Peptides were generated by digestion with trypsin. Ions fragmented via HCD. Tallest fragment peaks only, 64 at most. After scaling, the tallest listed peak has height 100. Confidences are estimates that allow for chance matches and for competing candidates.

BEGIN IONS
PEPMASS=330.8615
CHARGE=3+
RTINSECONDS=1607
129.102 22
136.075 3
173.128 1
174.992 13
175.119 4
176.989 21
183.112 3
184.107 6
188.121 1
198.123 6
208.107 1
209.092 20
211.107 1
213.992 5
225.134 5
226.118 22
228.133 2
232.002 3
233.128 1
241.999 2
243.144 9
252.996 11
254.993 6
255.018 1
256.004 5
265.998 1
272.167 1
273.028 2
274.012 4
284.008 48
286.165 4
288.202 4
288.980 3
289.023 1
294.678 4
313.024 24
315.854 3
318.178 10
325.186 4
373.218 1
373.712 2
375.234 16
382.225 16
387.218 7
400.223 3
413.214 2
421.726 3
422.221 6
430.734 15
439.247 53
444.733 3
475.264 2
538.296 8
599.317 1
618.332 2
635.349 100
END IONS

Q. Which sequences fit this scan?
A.
1. LNKPYSIR	confident, 99%

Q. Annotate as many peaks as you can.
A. 175.119 y1 +R, 288.202 y2 +I, 375.234 y3 +S, 188.121 y3++, 538.296 y4 +Y, 635.349 y5 +P, 318.178 y5++, 382.225 y6++ +K, 439.247 y7++ +N, 228.133 b2 +LN, 373.218 y6-H2O++, 373.712 y6-NH3++, 430.734 y7-NH3++, 211.107 b2-NH3, 599.317 b5-NH3, 400.223 b7-NH3++, 325.186 prec-NH3+++, 243.144 internal NK, 136.075 Imm-Y

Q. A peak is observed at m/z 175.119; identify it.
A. It is y1 at m/z 175.119: the last residue (R), charge 1+.

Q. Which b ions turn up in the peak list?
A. b2.